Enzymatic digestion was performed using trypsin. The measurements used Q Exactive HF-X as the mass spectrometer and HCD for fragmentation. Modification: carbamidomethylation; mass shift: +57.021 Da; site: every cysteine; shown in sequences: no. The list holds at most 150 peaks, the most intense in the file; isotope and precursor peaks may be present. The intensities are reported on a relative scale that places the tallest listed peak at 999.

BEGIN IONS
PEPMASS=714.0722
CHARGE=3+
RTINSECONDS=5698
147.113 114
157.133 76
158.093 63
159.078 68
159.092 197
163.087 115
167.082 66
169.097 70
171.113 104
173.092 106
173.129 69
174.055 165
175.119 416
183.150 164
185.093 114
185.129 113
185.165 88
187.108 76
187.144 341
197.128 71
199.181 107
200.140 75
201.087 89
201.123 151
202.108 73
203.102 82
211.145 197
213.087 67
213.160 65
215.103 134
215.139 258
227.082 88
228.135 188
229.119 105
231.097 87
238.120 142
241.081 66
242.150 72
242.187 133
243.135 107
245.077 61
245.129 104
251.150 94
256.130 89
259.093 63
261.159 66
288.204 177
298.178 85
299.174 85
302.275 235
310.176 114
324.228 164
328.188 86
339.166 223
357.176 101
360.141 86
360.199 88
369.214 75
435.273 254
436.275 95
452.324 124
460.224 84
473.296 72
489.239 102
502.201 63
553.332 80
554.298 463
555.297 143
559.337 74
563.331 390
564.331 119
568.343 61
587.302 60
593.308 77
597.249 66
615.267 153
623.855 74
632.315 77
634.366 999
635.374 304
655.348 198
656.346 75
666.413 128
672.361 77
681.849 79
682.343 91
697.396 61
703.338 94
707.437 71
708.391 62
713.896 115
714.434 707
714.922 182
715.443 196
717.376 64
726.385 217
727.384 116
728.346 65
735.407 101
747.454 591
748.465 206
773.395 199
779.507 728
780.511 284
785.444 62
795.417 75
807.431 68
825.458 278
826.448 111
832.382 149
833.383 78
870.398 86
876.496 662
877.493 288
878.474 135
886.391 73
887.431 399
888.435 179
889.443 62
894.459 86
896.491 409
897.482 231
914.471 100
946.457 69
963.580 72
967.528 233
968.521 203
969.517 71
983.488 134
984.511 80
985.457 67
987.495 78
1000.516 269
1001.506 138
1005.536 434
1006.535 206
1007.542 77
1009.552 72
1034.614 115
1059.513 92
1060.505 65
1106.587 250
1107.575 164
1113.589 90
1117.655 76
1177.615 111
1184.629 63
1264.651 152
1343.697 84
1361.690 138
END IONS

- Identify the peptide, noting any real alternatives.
  VDLKPILPSATEELAQFLR
Probability correct: 0.99

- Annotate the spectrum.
  y1 175.12 | y2 288.20 | y3 435.27 | y4 563.33 | y5 634.37 | y6 747.45 | y7 876.50 | y8 1005.54 | y9 1106.59 | y10 1177.62 | y11 1264.65 | y12 1361.69 | b2 215.10 | b3 328.19 | b5 553.33 | b6 666.41 | b7 779.51 | b9 963.58 | b10 1034.61 | b11^2 568.34 | y1-NH3 158.09 | y12-H2O 1343.70 | y12-H2O^2 672.36 | y14-H2O^2 785.44 | b3-H2O 310.18 | b9-H2O^2 473.30 | b11-H2O 1117.66 | b11-H2O^2 559.34 | b12-H2O^2 623.86 | a2 187.11 | p-NH3^3 708.39 | PSA-H2O internal 238.12 | PSA internal 256.13 | LPS internal 298.18 | PIL internal 324.23 | PSAT internal 357.18 | TEE internal 360.14 | LPSA internal 369.21 | LKPI internal 452.32 | PSATEE internal 615.27 | y3 isotope 436.28 | y4 isotope 564.33 | y5 isotope 635.37 | b7 isotope 780.51 | y7 isotope 877.49 | y8 isotope 1006.54 | y8 2nd isotope 1007.54

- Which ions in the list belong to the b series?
  b2, b3, b5, b6, b7, b9, b10 and b11.